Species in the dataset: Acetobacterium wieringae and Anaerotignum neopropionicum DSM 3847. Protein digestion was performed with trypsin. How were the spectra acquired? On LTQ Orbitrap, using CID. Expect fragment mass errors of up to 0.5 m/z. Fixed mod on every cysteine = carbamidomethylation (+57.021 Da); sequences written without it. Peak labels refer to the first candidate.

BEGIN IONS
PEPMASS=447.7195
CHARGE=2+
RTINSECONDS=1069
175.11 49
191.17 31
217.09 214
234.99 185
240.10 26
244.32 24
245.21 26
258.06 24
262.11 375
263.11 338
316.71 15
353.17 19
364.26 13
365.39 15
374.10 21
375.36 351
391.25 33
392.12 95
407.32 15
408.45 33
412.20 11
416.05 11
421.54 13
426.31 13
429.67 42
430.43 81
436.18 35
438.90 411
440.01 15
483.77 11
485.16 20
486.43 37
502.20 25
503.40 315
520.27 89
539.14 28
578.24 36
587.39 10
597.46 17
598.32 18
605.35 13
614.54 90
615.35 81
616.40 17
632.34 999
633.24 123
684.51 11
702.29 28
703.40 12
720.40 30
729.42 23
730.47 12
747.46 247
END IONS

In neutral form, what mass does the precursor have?
893.424 Da, calculated as (m/z − 1.00728) × 2.

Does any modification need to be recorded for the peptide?
Nope.

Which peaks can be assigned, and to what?
175.11 y1 +R | 262.11 y2 +S | 375.36 y3 +L | 503.40 y4 +Q | 632.34 y5 +E | 747.46 y6 +D | 392.12 b3 +FDE | 520.27 b4 +Q | 720.40 b6 +LS | 729.42 y6-H2O | 374.10 b3-H2O | 502.20 b4-H2O | 702.29 b6-H2O | 234.99 a2 | 438.90 precursor-H2O^2+ | 703.40 b6-H2O isotope | 730.47 y6-H2O isotope

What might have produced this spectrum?
FDEQLSR (99%)

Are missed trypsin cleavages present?
No site was missed.

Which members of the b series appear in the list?
b3, b4 and b6.

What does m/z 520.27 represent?
m/z 520.27 is due to b4, that is, the first 4 residues (FDEQ), charge 1+.

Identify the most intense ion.
At m/z 632.34 the ion is y5, which denotes the last 5 residues (EQLSR), charge 1+.